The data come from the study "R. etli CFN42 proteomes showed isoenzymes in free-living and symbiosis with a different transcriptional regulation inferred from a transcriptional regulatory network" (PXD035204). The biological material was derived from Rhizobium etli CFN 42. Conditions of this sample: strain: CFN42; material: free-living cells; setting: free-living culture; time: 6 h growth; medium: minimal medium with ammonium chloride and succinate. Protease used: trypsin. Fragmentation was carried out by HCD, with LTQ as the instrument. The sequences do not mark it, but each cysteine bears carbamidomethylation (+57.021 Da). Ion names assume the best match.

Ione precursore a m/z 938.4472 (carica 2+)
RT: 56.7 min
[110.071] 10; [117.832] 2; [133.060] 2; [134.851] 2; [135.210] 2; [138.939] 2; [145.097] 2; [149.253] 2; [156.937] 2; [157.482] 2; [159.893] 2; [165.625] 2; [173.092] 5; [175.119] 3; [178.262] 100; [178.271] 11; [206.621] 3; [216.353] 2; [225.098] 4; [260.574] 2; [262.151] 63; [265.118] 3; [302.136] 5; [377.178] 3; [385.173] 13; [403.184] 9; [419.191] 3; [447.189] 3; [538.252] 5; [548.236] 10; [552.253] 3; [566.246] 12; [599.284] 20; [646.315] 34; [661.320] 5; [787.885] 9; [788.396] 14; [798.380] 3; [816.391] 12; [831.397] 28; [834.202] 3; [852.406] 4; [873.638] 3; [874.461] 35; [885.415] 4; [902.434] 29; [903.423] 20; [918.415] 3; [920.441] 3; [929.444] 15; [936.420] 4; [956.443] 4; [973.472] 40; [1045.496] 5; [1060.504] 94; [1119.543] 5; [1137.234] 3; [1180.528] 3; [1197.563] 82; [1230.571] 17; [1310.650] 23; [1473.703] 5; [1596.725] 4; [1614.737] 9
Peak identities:
- y1, 175.119
- y2, 262.151
- y3, 377.178
- y6, 646.315
- y8, 831.397
- y9, 902.434
- y10, 973.472
- y11, 1060.504
- y12, 1197.563
- y12^2, 599.284
- y13, 1310.650
- y14, 1473.703
- y15^2, 787.885
- y16^2, 852.406
- b2, 173.092
- b3, 302.136
- b4, 403.184
- b5, 566.246
- b7, 816.391
- b8, 903.423
- b10, 1045.496
- b12, 1230.571
- b16, 1614.737
- y12-NH3, 1180.528
- b4-H2O, 385.173
- b5-H2O, 548.236
- b6-H2O, 661.320
- b7-H2O, 798.380
- b8-H2O, 885.415
- b9-H2O, 956.443
- b16-H2O, 1596.725
- a2, 145.097
- a5, 538.252
- a7, 788.396
- parent-H2O^2, 929.444
- int(HS), 225.098
- int(TY), 265.118
- Imm-H, 110.071
Leading candidate: TAETYLHSAAGQPTADSR [very high, 99%]
Modifications: none
Chemical formula: C78H122N24O30
Theoretical neutral mass: 1874.8759 Da
Mass error: +2.1 ppm
Intensity explained: 75%
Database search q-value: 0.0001
Source protein: Pilus assembly protein (Contains TPR repeats) (RHE_CH00212, Q2KDQ0)
Species: Rhizobium etli
Stretches of unproven order: T1-A2, G11-Q12, P13-A15